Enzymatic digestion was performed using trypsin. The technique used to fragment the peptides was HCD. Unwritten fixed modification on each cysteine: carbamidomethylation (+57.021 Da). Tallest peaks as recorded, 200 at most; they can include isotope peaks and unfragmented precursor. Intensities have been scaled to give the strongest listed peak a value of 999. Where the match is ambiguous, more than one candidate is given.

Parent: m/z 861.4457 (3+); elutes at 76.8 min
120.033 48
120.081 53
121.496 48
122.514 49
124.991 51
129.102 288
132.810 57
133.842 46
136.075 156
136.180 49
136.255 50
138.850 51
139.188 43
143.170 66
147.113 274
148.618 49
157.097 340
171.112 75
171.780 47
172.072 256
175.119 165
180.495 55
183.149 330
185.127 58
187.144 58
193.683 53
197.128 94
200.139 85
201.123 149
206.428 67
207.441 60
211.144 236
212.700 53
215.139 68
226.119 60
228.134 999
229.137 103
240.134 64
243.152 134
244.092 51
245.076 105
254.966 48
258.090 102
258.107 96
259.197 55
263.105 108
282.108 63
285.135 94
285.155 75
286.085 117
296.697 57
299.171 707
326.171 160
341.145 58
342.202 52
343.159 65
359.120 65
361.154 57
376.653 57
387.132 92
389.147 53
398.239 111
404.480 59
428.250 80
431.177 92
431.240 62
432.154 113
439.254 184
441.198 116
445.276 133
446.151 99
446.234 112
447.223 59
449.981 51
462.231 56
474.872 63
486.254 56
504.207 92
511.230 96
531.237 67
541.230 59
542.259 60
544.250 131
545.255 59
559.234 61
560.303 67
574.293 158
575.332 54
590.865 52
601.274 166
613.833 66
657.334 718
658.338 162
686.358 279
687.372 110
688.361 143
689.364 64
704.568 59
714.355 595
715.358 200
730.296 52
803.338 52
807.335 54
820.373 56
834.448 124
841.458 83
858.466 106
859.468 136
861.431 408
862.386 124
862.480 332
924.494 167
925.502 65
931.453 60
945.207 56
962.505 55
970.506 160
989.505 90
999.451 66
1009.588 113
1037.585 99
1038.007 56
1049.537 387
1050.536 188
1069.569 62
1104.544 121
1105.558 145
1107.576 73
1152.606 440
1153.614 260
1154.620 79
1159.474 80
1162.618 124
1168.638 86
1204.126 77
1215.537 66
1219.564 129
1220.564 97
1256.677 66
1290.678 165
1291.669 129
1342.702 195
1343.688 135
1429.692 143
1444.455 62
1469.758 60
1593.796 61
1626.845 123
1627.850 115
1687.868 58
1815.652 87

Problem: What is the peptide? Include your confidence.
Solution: [Carbamyl]-LAAVSDENIGNISSVVEAIPEFHK [near certain]

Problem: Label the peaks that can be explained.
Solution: 228.13 (b2); 657.33 (y5); 299.17 (b3); 1049.54 (y19^2); 157.10 (b1); 129.10 (a1); 147.11 (y1); 1342.70 (y12); 658.34 (y5 iso1); 970.51 (y8); 1626.85 (y15); 1627.85 (y15 iso1); 398.24 (b4); 229.14 (b2 iso1); 446.15 (internal SDEN); 511.23 (internal PEFH); 431.18 (internal VSDE); 1168.64 (y10); 200.14 (a2); 841.46 (y7); 285.16 (internal NIG); 359.12 (internal DEN); 1069.57 (y9); 431.24 (y3); 120.08 (F immonium)

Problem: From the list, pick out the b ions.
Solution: b1, b2, b3 and b4.